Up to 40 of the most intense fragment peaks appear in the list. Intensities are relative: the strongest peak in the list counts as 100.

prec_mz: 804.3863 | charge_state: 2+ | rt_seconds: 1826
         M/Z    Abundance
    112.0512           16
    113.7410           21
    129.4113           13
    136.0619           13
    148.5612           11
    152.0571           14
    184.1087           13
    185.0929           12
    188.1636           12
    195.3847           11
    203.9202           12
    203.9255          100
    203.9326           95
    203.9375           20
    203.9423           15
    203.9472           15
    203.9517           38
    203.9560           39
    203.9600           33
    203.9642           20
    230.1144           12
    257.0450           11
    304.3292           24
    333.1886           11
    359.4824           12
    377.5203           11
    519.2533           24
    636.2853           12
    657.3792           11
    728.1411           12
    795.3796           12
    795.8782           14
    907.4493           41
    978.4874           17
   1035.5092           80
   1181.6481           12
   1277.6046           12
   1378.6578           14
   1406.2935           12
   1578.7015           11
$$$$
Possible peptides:
#1 QTTNQGASTSLGEASR: highly likely
Mods: none
Molecular formula: C62H106N22O28
Calculated mass: 1606.7547 Da
Bond coverage: 7 of 15
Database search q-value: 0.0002
Measured neutral mass: 1606.758 Da
Peak identities: b2 230.1144, y3 333.1886, y5 519.2533, precursor-H2O^2 795.3796, precursor-NH3^2 795.8782, y9 907.4493, y10 978.4874, y11 1035.5092, y13 1277.6046, y14 1378.6578

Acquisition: Digestion of the proteins employed trypsin. What were the spectra measured on? Q Exactive.